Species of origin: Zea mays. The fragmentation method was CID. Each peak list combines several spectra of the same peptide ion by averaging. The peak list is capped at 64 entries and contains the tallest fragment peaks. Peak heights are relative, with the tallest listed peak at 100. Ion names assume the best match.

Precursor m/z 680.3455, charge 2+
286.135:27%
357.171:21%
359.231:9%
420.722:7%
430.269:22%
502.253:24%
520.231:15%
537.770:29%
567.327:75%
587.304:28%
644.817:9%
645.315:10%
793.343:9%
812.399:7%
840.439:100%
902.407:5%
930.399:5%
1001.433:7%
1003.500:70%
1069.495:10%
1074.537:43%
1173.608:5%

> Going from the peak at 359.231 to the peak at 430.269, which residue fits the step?
The peaks are 71.038 apart, matching alanine (A) with residue mass 71.037.

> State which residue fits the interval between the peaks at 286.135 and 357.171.
That is a gap of 71.036, so it matches alanine (A) (residue mass 71.037).

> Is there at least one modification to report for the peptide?
Yes, the following: carbamidomethylation on C6.

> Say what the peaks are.
m/z 286.14: b3
m/z 357.17: b4
m/z 359.23: y3
m/z 420.72: y7(2+)
m/z 430.27: y4
m/z 502.25: y8(2+)
m/z 520.23: b5
m/z 537.77: y9(2+)
m/z 567.33: y5
m/z 587.30: y10(2+)
m/z 644.82: y11(2+)
m/z 645.32: y11(2+) isotope
m/z 793.34: b7
m/z 840.44: y7
m/z 902.41: a8
m/z 930.40: b8
m/z 1001.43: b9
m/z 1003.50: y8
m/z 1074.54: y9
m/z 1173.61: y10

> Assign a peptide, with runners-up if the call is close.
{"ADVAYC(cam)IHALAR": "firm, 99%"}

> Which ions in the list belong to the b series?
b3, b4, b5, b7, b8 and b9.

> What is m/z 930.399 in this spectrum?
The ion at m/z 930.399 is b8, corresponding to the first 8 residues (ADVAYCIH), charge 1+.

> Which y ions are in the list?
y3, y4, y5, y7, y8, y9, y10 and y11.